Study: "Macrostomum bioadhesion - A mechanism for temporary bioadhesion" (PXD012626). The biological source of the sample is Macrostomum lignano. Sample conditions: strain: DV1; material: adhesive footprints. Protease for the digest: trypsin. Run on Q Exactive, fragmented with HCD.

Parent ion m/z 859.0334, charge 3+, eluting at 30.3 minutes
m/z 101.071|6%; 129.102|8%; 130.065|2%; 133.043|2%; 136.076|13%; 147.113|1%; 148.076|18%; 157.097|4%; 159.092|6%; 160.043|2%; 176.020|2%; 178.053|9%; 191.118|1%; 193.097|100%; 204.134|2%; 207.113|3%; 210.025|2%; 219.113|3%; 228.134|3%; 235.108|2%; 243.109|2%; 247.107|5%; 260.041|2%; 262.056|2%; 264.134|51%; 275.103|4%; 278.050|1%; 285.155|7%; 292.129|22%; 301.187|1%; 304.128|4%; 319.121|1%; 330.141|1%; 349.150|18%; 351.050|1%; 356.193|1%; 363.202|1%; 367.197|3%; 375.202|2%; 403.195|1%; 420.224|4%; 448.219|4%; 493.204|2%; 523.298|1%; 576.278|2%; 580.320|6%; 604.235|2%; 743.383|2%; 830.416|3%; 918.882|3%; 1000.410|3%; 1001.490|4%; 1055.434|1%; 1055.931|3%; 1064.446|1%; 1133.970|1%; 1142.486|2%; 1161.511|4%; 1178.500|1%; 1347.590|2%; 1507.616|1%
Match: (+57.02)-YAGVQYSNQC(+57.02)WC(+57.02)GNSYGRYGK (0.70)
Identified fragments:
101.071	imm(Q)
129.102	y1-18
133.043	imm(C(cam))
136.076	imm(Y)
147.113	y1
157.097	int(GV)
159.092	imm(W)
193.097	a1
204.134	y2
228.134	int(VQ)
243.109	int(NQ)
264.134	a2
285.155	int(GVQ)
292.129	b2
330.141	int(SNQ)
349.150	b3
356.193	int(AGVQ)
367.197	y3
420.224	a4
448.219	b4
493.204	int(QYSN)
523.298	y4
576.278	b5
580.320	y5
743.383	y6
830.416	y7
918.882	y15(2+)
1000.410	y16(2+)
1055.434	y17-18(2+)
1055.931	y17-17(2+)
1064.446	y17(2+)
1133.970	y19-17(2+)
1142.486	y19(2+)
1161.511	y10
1347.590	y11
1507.616	y12